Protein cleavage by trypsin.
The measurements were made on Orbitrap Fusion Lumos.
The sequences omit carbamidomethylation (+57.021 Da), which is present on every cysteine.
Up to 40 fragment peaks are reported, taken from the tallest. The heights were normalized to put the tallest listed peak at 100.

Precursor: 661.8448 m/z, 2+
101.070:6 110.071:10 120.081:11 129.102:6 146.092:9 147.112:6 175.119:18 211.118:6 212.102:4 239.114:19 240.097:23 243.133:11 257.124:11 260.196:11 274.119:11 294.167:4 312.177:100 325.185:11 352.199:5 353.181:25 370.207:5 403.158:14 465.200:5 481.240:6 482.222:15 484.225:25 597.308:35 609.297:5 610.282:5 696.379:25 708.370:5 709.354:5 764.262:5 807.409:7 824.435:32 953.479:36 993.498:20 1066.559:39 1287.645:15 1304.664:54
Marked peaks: 175.119 (y1), 312.177 (y2), 484.225 (y4), 597.308 (y5), 696.379 (y6), 824.435 (y7), 953.479 (y8), 1066.559 (y9), 257.124 (b2), 370.207 (b3), 294.167 (y2-H2O), 807.409 (y7-NH3), 239.114 (b2-H2O), 240.097 (b2-NH3), 352.199 (b3-H2O), 353.181 (b3-NH3), 481.240 (b4-H2O), 482.222 (b4-NH3), 609.297 (b5-H2O), 610.282 (b5-NH3), 708.370 (b6-H2O), 709.354 (b6-NH3), 993.498 (b9-H2O), 101.070 (a1), 243.133 (int LE), 110.071 (immonium H)
Putative peptide: QQLEQVLGDHR
ID confidence: 99%
Chemical formula: C55H91N19O19
Calculated mass: 1321.6739 Da
Precursor error: +0.9 ppm
Share of listed intensity explained: 75%
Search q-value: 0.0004
Observed mass: 1321.675 Da
Stretches of unproven order: G8-D9